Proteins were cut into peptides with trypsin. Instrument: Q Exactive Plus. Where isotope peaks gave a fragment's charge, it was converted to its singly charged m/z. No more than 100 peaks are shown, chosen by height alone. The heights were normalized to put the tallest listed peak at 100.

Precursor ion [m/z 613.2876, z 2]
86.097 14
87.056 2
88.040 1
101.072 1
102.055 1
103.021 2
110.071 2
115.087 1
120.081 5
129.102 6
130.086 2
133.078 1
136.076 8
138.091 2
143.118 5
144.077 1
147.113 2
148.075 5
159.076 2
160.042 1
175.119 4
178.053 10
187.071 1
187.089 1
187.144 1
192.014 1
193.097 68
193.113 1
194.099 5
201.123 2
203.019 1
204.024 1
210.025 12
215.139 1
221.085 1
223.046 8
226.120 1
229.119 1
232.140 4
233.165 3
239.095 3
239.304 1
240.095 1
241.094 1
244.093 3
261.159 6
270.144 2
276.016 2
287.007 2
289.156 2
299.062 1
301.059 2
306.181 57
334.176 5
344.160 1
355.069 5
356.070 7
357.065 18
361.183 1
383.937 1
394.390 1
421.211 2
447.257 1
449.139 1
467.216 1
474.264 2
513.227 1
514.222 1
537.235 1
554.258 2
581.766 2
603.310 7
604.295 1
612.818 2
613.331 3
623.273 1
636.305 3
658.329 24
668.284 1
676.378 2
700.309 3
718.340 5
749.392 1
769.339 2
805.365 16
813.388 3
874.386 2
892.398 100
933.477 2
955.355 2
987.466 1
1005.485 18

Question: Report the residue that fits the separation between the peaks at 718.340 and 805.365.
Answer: The gap equals 87.025 and corresponds to serine (S), which has a residue mass of 87.032.

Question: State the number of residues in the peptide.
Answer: Residues: 10.

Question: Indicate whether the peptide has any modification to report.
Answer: Yes, carbamidomethylation on the N-terminus.

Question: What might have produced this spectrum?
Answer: (+57.02)-YLSSDELEGR - good, 85%

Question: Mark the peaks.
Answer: 892.398: y8; 193.097: a1; 306.181: a2; 1005.485: y9; 805.365: y7; 86.097: imm L/I; 136.076: imm Y; 603.310: y5; 334.176: b2; 718.340: y6; 194.099: a1 M+1; 232.140: y2; 175.119: y1; 874.386: y8-H2O; 201.123: LS internal; 159.076: EG-CO internal; 474.264: y4; 421.211: b3; 187.071: EG internal; 987.466: y9-H2O; 361.183: y3; 102.055: imm E; 623.273: b5; 344.160: y3-NH3; 88.040: imm D

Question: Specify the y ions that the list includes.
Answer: y1, y2, y3, y4, y5, y6, y7, y8 and y9.

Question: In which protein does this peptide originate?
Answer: Peptidase family M28 (SAMN05444388_103440, A0A1M5LFZ9), residues 51 to 60; it is shared, with other genes numbering 1.

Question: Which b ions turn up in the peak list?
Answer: b2, b3 and b5.

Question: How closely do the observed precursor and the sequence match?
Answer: Error in ppm: -1.3 (calculated m/z 613.2884).